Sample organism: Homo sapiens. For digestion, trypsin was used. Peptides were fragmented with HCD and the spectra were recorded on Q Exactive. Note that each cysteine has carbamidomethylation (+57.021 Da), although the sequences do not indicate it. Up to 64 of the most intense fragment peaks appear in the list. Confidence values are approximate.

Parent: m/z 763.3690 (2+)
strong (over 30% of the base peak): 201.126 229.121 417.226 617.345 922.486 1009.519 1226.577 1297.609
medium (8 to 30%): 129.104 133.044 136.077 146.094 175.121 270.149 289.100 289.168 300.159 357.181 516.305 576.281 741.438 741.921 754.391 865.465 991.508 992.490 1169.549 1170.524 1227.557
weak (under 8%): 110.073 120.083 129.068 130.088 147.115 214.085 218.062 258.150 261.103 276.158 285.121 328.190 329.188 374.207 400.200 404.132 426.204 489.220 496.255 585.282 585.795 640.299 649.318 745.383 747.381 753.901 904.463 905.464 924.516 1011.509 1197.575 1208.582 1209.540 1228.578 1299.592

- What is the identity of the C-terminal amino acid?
  Arginine (R)

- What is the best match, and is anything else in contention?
  DIAGCSGTFTVQNR
Confidence: confident
Not ruled out: -

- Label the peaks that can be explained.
  - F immonium, 120.083
- AG internal, 129.068
- C(cam) immonium, 133.044
- y1, 175.121
- a2, 201.126
- GC internal, 218.062
- b2, 229.121
- AGC internal, 289.100
- y2, 289.168
- b3, 300.159
- a4, 329.188
- b4, 357.181
- y3-NH3, 400.200
- y3, 417.226
- y9-H2O^2, 496.255
- y10^2, 585.282
- y5, 617.345
- y12-H2O^2, 640.299
- y6-NH3, 747.381
- y7, 865.465
- y8-NH3, 905.464
- y8, 922.486
- y9-H2O, 991.508
- y9-NH3, 992.490
- y9, 1009.519
- y10, 1169.549
- y11-NH3, 1209.540
- y11, 1226.577
- y12, 1297.609

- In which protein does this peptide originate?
  GMP synthase [glutamine-hydrolyzing] (GMPS, P49915), residues 209 to 222.

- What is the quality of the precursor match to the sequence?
  By calculation the m/z is 763.3568, which means an error of +16.0 ppm.